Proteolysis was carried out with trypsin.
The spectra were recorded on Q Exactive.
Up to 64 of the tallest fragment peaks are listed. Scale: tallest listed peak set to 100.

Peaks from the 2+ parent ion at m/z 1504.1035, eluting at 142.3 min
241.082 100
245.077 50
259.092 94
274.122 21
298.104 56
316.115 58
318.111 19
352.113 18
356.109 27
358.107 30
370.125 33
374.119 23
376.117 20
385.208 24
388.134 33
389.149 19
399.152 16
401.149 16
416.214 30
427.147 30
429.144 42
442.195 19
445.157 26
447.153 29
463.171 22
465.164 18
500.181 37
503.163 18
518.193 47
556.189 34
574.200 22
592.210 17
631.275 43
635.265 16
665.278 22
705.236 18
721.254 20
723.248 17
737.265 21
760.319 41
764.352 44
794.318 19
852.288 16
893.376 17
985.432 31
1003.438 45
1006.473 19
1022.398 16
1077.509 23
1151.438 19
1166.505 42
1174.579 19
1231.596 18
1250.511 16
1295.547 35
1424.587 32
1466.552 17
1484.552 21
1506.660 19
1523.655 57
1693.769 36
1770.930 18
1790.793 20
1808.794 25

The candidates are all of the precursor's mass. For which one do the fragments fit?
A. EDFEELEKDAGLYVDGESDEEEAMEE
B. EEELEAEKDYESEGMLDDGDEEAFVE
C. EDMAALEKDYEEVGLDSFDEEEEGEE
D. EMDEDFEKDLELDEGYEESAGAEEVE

Select C (EDMAALEKDYEEVGLDSFDEEEEGEE).

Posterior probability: 99%
Fragment matches: 245.077 (b2); 259.092 (y2-18); 274.122 (int(MAA)); 316.115 (y3-18); 318.111 (int(DMA)); 356.109 (int(DEE-18)); 358.107 (b3-18); 370.125 (int(EEE-18)); 374.119 (int(DEE)); 376.117 (b3); 385.208 (int(AALE)); 388.134 (int(EEE)); 389.149 (int(DMAA)); 429.144 (b4-18); 445.157 (y4-18); 447.153 (b4); 463.171 (y4); 465.164 (int(DSFD)); 500.181 (b5-18); 503.163 (int(DEEE)); 518.193 (b5); 574.200 (y5-18); 592.210 (y5); 631.275 (b6); 721.254 (y6); 760.319 (b7); 985.432 (b9-18); 1003.438 (b9); 1166.505 (b10); 1295.547 (b11); 1424.587 (b12); 1466.552 (y13-18); 1484.552 (y13); 1523.655 (b13); 1693.769 (b15); 1790.793 (b16-18); 1808.794 (b16)